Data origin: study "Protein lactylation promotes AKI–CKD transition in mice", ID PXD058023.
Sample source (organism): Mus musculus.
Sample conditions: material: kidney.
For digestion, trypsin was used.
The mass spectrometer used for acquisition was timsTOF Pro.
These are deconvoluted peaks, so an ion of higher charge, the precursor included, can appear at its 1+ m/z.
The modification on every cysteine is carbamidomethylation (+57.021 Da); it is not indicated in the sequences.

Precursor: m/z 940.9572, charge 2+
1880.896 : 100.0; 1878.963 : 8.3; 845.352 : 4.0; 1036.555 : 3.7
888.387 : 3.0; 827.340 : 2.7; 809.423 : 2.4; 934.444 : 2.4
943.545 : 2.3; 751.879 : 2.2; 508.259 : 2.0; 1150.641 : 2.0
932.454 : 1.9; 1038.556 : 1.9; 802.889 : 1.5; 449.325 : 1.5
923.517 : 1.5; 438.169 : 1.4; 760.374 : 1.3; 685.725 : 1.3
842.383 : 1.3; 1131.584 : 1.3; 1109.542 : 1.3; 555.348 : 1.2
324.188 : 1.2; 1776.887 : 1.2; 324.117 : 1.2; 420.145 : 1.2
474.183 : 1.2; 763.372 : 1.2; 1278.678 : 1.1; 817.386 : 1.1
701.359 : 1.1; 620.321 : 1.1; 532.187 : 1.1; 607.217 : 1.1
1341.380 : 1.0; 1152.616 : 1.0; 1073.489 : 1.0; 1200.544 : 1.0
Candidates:
1) EGASEEEINLSK[+86.0368]MVMK, probability 35%
2) another sequence or form, probability 65%
Precursor neutral mass: 1879.900 Da
Identified fragments: 474.183 b5; 508.259 y4; 760.374 y12-NH3(2+); 809.423 y6; 827.340 b8-H2O; 845.352 b8; 1036.555 y8; 1278.678 y10; 1880.896 precursor